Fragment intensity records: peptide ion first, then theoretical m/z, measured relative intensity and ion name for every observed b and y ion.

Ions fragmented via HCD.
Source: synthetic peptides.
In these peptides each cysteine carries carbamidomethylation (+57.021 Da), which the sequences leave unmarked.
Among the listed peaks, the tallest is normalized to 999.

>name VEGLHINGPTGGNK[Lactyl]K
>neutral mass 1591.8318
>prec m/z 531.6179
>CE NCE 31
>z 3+
#mass/charge;Height;Annotation
147.113;320;y1
229.118;217;b2
286.140;96;b3
288.161;44;y5^2
325.187;28;b6^2
347.229;59;y2
382.208;76;b7^2
387.211;60;y7^2
399.224;37;b4
410.719;21;b8^2
415.722;6;y8^2
461.272;23;y3
518.293;999;y4
529.285;4;y10^2
536.283;47;b5
566.791;6;b12^2
575.315;129;y5
597.815;105;y11^2
654.357;21;y12^2
676.362;169;y6
682.868;110;y13^2
747.389;167;y14^2
773.415;40;y7
820.431;93;b8
830.437;50;y8
917.484;7;b9
944.480;96;y9
1018.532;2;b10
1057.564;23;y10
END

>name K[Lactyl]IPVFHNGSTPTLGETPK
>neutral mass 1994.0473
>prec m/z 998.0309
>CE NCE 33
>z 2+
#mass/charge;Height;Annotation
147.113;116;y1
244.166;903;y2
314.207;430;b2
345.213;256;y3
411.260;116;b3
510.329;100;b4
531.277;213;y5
669.836;231;y13^2
743.370;228;y14^2
841.431;999;y16^2
842.462;509;y8
943.509;149;y9
1030.542;119;y10
1087.563;227;y11
1201.606;571;y12
1338.665;485;y13
1485.733;249;y14
1681.854;257;y16
END

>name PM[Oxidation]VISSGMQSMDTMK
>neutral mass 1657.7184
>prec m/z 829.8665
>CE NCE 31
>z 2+
#mass/charge;Height;Annotation
147.113;313;y1
245.095;979;b2
278.153;43;y2
344.164;999;b3
379.201;121;y3
457.248;100;b4
494.228;104;y4
544.280;199;b5
625.268;79;y5
688.333;104;b7
712.300;153;y6
971.399;16;y8
1028.421;126;y9
1115.453;181;y10
1202.485;559;y11
1280.532;43;b12
1315.569;302;y12
1381.580;45;b13
1414.637;158;y13
END

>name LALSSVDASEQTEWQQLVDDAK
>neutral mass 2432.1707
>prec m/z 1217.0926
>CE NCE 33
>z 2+
#mass/charge;Height;Annotation
147.113;214;y1
185.128;486;b2
218.150;604;y2
298.213;154;b3
333.177;260;y3
448.204;708;y4
547.272;350;y5
660.356;657;y6
788.415;300;y7
795.376;163;y13^2
916.473;305;y8
1102.553;501;y9
1231.595;285;y10
1332.643;330;y11
1460.702;223;y12
1676.776;352;y14
1747.813;999;y15
1862.840;155;y16
END

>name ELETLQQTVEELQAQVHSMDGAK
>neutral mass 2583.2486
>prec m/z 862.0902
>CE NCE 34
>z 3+
#mass/charge;Height;Annotation
147.113;907;y1
243.134;999;b2
275.171;540;y3
372.177;238;b3
608.271;667;y6
745.330;865;y7
844.398;534;y8
972.457;306;y9
1043.494;635;y10
1171.552;672;y11
1171.568;672;y21^2
1284.636;468;y12
END

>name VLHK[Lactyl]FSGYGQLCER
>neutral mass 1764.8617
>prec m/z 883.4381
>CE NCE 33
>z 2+
#mass/charge;Height;Annotation
175.119;387;y1
304.162;70;y2
350.219;999;b3
550.335;350;b4
697.403;99;b5
784.435;132;b6
841.457;70;b7
982.441;108;y8
END

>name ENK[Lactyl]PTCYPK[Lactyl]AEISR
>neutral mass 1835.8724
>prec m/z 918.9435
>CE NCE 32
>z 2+
#mass/charge;Height;Annotation
175.119;248;y1
244.093;100;b2
262.151;113;y2
375.235;192;y3
436.745;29;y7^2
444.209;672;b3
504.278;96;y4
518.277;19;y8^2
541.262;22;b4
575.315;70;y5
642.309;59;b5
697.343;26;y11^2
775.431;42;y6
872.484;999;y7
1035.547;227;y8
END

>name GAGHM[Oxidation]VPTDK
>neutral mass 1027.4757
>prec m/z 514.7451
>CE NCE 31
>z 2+
#mass/charge;Height;Annotation
129.066;96;b2
147.113;999;y1
186.087;199;b3
262.140;877;y2
323.146;320;b4
363.187;149;y3
384.179;92;b8^2
450.716;514;y8^2
460.240;468;y4
470.182;283;b5
559.309;136;y5
569.250;479;b6
706.344;230;y6
767.350;48;b8
882.377;140;b9
END